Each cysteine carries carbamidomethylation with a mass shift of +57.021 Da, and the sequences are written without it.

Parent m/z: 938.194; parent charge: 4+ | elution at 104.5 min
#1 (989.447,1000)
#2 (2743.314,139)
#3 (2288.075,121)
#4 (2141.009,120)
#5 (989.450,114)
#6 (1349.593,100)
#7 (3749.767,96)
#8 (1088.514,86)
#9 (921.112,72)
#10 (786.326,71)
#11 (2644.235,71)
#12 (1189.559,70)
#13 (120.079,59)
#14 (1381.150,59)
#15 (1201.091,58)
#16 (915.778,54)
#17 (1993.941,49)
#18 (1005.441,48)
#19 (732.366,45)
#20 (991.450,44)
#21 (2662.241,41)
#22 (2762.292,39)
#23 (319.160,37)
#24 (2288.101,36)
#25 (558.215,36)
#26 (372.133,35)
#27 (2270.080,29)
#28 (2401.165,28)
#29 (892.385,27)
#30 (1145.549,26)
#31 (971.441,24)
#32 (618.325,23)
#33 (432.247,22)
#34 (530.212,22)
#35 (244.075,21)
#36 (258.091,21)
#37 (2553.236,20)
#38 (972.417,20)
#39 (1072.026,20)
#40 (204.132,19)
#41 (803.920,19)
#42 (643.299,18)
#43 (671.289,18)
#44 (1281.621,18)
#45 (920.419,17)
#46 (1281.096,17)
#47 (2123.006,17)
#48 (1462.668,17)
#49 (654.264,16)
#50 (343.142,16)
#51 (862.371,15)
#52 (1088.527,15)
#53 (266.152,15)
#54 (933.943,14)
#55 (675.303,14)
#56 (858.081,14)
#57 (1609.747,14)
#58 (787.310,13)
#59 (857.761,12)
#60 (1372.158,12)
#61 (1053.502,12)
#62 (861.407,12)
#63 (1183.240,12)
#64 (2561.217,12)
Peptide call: HTKPGILSM[+15.9949]ANAGPNTN[+0.9840]GSQFFICTVPCNWLDGK - 60%; HTKPGILSM[+15.9949]ANAGPN[+0.9840]TNGSQFFICTVPCNWLDGK - 10%; HTKPGILSM[+15.9949]AN[+0.9840]AGPNTNGSQFFICTVPCNWLDGK - 10%; anything else - 20%
Localization is not certain.
Precursor neutral mass: 3748.747 Da
What each peak is, assuming the first:
* 204.132 = y_2
* 319.160 = y_3
* 432.247 = y_4
* 618.325 = y_5
* 732.366 = y_6
* 892.385 = y_7
* 989.450 = y_8
* 1088.514 = y_9
* 1189.559 = y_10
* 1349.593 = y_11
* 675.303 = y_11++
* 1462.668 = y_12
* 1609.747 = y_13
* 861.407 = b_17++
* 1993.941 = b_20
* 2141.009 = b_21
* 2288.075 = b_22
* 2401.165 = b_23
* 1201.091 = b_23++
* 2561.217 = b_24
* 1281.096 = b_24++
* 2662.241 = b_25
* 1381.150 = b_26++
* 921.112 = b_26+++
* 971.441 = y_8-H2O
* 972.417 = y_8-NH3
* 2123.006 = b_21-H2O
* 2270.080 = b_22-H2O
* 2644.235 = b_25-H2O
* 2743.314 = b_26-H2O
* 1372.158 = b_26-H2O++
* 933.943 = precursor-NH3++++
* 3749.767 = precursor
* 258.091 = internal PC
* 372.133 = internal PCN
* 558.215 = internal PCNW
* 786.326 = internal PCNWLD
* 120.079 = immonium F

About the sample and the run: Experimental condition: organism: Hordeum vulgare; material: seed embryo; extract: phosphopeptide enrichment (HAMMOC). Digestion enzyme: trypsin. These spectra were measured on TripleTOF 5600.